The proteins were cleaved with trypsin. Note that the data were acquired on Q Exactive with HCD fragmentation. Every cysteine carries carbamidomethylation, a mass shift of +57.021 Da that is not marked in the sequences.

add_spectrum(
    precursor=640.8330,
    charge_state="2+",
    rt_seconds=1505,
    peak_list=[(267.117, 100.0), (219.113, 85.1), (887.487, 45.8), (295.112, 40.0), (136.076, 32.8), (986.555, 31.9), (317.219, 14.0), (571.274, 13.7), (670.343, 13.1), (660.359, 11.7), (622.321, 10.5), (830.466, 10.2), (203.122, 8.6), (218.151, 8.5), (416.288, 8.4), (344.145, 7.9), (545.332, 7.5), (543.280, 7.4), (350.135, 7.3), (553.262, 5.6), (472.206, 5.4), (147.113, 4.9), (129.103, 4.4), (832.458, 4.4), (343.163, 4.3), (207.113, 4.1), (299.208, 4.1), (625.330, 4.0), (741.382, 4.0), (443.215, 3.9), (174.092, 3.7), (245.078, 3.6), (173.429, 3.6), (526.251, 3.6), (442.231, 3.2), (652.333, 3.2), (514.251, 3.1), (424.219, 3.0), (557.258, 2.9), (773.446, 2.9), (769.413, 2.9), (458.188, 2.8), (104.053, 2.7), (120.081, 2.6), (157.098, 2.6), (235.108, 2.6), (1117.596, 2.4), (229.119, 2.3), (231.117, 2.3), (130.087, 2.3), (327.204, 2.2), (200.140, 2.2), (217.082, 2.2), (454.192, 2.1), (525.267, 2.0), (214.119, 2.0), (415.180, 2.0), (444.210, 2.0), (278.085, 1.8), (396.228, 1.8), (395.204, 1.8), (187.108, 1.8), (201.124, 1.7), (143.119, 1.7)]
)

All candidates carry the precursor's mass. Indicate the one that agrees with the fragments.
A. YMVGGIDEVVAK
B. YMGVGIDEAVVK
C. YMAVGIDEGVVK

Candidate A.

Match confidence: high
Annotation: 147.113: y_1+, 218.151: y_2+, 317.219: y_3+, 416.288: y_4+, 545.332: y_5+, 660.359: y_6+, 773.446: y_7+, 830.466: y_8+, 887.487: y_9+, 986.555: y_10+, 1117.596: y_11+, 295.112: b_2+, 129.103: y_1-H2O+, 130.087: y_1-NH3+, 200.140: y_2-H2O+, 201.124: y_2-NH3+, 299.208: y_3-H2O+, 267.117: a_2+, 157.098: internal VG, 203.122: internal MV-CO, 214.119: internal VGG, 217.082: internal DE-CO, 229.119: internal ID, 231.117: internal MV, 245.078: internal DE, 327.204: internal VGGI, 343.163: internal GGID, 344.145: internal DEV, 443.215: internal DEVV, 104.053: imm. M, 136.076: imm. Y